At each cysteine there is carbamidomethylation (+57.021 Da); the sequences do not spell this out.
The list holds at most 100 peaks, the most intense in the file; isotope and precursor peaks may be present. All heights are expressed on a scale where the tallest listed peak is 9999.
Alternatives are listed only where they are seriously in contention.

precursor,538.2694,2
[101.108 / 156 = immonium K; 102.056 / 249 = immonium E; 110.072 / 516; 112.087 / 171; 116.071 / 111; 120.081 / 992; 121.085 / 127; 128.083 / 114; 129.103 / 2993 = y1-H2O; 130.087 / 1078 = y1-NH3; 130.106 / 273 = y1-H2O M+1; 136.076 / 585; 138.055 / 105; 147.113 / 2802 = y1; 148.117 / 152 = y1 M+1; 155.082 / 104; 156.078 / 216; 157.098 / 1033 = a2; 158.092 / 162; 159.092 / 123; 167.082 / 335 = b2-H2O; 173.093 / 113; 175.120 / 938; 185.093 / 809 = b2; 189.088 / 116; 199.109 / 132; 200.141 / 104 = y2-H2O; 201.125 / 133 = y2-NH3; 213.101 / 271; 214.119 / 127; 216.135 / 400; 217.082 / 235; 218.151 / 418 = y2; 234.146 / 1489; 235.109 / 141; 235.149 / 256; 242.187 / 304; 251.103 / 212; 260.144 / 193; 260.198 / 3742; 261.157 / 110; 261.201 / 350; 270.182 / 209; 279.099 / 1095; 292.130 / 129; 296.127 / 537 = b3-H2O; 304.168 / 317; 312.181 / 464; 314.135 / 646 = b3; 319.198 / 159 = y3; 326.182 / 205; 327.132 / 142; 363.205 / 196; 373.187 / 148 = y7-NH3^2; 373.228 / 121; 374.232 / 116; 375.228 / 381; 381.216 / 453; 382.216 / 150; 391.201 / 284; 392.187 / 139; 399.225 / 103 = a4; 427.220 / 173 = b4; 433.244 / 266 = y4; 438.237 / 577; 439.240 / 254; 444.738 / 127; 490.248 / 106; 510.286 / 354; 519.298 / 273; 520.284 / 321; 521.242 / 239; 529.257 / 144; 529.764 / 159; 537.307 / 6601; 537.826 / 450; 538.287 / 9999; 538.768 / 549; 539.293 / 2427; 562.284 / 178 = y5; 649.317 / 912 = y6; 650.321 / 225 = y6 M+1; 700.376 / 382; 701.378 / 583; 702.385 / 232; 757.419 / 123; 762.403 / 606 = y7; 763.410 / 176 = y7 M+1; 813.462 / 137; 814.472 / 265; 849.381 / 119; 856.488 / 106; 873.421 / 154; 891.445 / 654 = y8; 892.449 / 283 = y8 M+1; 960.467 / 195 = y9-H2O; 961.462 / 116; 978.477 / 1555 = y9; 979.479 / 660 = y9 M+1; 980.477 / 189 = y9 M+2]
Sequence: PSELSENTAK (confidence 0.99)
Modifications: none
Calculated mass: 1074.5193 Da
Intensity explained: 30%
Backbone bonds with an ion: 9 of 9
Protein: Aldehyde dehydrogenase family 3 member A2 (ALDH3A2, P51648)
Residues: 136-145
Precursor neutral mass: 1074.524 Da

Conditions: The sample was obtained from Homo sapiens. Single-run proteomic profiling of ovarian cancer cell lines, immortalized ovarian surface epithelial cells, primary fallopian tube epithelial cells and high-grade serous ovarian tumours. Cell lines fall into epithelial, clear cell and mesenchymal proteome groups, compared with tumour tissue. Recorded for this sample: material: cell line; clinical group: cervical cancer; strain: ME180C13. Digested with trypsin. Peptide fragmentation: HCD.